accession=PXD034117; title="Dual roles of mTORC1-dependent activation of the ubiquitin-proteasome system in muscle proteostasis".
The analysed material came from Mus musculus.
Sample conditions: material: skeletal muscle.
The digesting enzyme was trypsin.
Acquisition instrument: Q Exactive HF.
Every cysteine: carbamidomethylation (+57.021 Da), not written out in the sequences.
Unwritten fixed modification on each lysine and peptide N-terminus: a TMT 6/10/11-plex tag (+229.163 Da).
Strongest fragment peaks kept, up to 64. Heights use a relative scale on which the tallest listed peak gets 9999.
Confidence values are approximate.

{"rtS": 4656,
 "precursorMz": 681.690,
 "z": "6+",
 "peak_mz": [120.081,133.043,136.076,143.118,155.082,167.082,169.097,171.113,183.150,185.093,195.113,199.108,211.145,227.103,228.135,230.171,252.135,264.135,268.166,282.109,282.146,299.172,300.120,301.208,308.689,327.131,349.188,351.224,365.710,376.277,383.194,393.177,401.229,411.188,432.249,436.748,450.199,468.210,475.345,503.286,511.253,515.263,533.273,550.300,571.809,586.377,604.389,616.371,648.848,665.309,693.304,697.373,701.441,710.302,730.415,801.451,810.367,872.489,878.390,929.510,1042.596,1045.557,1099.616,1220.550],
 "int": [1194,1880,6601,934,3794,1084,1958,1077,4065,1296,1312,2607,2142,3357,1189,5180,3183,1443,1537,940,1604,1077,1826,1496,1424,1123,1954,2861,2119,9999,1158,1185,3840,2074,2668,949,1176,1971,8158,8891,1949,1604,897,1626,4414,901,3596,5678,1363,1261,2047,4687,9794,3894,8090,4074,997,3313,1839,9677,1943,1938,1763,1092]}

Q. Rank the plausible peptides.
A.
  AMAINAAGIGPPSEPSDPAVAGDPIYPPGPPSCPEVK 99%

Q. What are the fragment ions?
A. imm. C(cam) at 133.043; imm. Y at 136.076; internal-GI-CO at 143.118; internal-GP at 155.082; internal-PS-H2O at 167.082; internal-PA at 169.097; internal-GI at 171.113; internal-PI-CO at 183.150; internal-PS at 185.093; internal-PP at 195.113; internal-EP-CO at 199.108; internal-PI at 211.145; internal-EP at 227.103; internal-IN at 228.135; tag ion at 230.171; internal-GPP at 252.135; internal-PPS-H2O at 264.135; internal-IGP at 268.166; internal-PSD-H2O at 282.109; internal-PPS at 282.146; internal-AIN at 299.172; internal-PSD at 300.120; b1 at 301.208; internal-PPGP at 349.188; y4 2+ at 351.224; y1 at 376.277; internal-DPAV at 383.194; internal-PPSE at 411.188; b2 at 432.249; internal-PSDPA at 468.210; y2 at 475.345; b3 at 503.286; internal-PAVAGD at 511.253; internal-PPGPPS at 533.273; y8 2+ at 571.809; y3-H2O at 586.377; y3 at 604.389; b4 at 616.371; y10 2+ at 648.848; y11 2+ at 697.373; y4 at 701.441; b5 at 730.415; b6 at 801.451; b7 at 872.489; b8 at 929.510; b9 at 1042.596; y7 at 1045.557; b10 at 1099.616

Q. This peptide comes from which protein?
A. Titin (Ttn, A2ASS6), residues 17467 to 17503.

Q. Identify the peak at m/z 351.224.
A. It is y4 2+ at m/z 351.224: the last 4 residues (PEVK), charge 2+.